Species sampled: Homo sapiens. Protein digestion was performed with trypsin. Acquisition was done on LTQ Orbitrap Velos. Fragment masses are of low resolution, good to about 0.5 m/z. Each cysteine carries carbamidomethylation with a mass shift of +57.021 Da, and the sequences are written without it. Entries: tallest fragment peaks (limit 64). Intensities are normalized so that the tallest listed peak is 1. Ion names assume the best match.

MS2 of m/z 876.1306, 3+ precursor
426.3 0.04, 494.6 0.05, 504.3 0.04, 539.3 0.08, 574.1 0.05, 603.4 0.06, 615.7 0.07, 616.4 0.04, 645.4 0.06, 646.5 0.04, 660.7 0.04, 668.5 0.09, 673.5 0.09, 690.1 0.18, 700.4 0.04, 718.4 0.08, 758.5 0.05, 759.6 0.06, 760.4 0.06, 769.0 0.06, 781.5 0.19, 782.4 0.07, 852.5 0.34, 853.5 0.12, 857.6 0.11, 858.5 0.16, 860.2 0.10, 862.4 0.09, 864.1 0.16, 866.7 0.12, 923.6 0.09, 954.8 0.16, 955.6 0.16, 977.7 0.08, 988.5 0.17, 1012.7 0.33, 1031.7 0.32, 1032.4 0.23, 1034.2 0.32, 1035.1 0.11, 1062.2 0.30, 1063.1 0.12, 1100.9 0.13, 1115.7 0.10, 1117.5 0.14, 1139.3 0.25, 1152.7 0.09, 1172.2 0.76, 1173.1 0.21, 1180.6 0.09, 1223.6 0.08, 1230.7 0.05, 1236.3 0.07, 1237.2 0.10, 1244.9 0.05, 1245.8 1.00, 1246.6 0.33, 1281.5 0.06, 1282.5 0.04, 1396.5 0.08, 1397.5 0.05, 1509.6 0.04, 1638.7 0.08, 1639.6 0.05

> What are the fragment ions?
y4 426.3; b4 504.3; y5 539.3; b5 603.4; y11 2+ 615.7; y6 668.5; y12 2+ 673.5; b6-H2O 700.4; b6 718.4; y7 781.5; y7 isotope 782.4; y8 852.5; y8 isotope 853.5; b16 2+ 923.6; y17 2+ 954.8; y9 988.5; y18 2+ 1012.7; y19 2+ 1062.2; b19 2+ 1100.9; y10 1117.5; b10 1152.7; y21 2+ 1172.2; y11 1230.7; y22 2+ 1245.8; b11 1281.5; b11 isotope 1282.5; b12 1396.5; b12 isotope 1397.5; b13 1509.6; b14 1638.7; b14 isotope 1639.6

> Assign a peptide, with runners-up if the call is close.
K(+8.01)FGYVDFESAEDLEK(+8.01)ALELTGLK(+8.01) (0.99)

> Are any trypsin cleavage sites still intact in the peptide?
None present.

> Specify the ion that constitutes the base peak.
m/z 1245.8 is labelled y22 2+, which refers to the last 22 residues (FGYVDFESAEDLEKALELTGLK), charge 2+.

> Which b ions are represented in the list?
b4, b5, b6, b10, b11, b12, b13, b14, b16 and b19.